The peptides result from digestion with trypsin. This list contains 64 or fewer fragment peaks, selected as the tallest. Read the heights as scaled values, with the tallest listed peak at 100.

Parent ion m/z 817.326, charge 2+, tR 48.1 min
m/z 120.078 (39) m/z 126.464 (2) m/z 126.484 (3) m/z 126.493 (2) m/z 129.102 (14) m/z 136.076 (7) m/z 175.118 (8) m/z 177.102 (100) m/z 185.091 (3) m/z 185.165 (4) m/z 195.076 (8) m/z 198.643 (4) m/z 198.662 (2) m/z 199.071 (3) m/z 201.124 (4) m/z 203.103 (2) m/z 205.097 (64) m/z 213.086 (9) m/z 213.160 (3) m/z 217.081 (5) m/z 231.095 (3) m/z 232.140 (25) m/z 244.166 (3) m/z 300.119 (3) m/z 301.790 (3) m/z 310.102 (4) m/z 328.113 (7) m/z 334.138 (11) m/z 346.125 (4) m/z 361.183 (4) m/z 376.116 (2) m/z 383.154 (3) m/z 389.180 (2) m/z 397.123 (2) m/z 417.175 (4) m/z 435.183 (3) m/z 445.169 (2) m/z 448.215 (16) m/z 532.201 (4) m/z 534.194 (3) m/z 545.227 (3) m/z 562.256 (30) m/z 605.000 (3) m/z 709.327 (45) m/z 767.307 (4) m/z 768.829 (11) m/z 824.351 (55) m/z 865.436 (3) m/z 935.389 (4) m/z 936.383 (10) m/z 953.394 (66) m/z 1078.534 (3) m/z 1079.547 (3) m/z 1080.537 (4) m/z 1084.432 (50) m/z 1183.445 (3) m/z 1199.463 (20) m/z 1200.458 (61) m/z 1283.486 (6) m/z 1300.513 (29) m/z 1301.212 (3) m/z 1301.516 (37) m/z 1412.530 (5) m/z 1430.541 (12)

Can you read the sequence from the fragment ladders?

The 2+ precursor ion, m/z 817.326, has neutral mass 1632.637 Da.

y ions in order from the C-terminus, measured from water plus a proton (19.018):
y1 175.118: +156.100 = R
y2 232.140: +57.022 = G
y3 361.183: +129.043 = E
y4 448.215: +87.032 = S
y5 562.256: +114.041 = N
y6 709.327: +147.071 = F
y7 824.351: +115.024 = D
y8 953.394: +129.043 = E
y9 1084.432: +131.038 = M
y10 1199.463: +115.031 = D
y11 1300.513: +101.050 = T
From the last y ion to the whole peptide (MH+): 333.13 = a gap that fits F + W, or M(+15.99) + W (order open)

b series, read from the N-terminus, starting from a proton (1.007):
b2 205.097: +204.090 = a gap that fits F + G (order open)
b3 334.138: +129.041 = E
b4 435.183: +101.045 = T

Partial sequence: (204.090 Da)ETDMEDFNSEGR.

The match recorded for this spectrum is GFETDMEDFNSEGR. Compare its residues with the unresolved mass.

204.090 = GF (calculated 204.090)
Calculated mass 1632.636 Da; observed 1632.637 Da.

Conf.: 0.99
Annotated peaks:
175.118 → y1
177.102 → a2
199.071 → internal TD-H2O
203.103 → internal ET-CO
205.097 → b2
213.086 → internal ET-H2O
217.081 → internal TD
231.095 → internal ET
232.140 → y2
328.113 → internal ETD-H2O
334.138 → b3
346.125 → internal ETD
361.183 → y3
376.116 → internal DME
417.175 → b4-H2O
435.183 → b4
448.215 → y4
532.201 → b5-H2O
545.227 → y5-NH3
562.256 → y5
709.327 → y6
824.351 → y7
935.389 → y8-H2O
953.394 → y8
1084.432 → y9
1199.463 → y10
1283.486 → y11-NH3
1300.513 → y11
1301.516 → y11 iso1
1412.530 → y12-NH3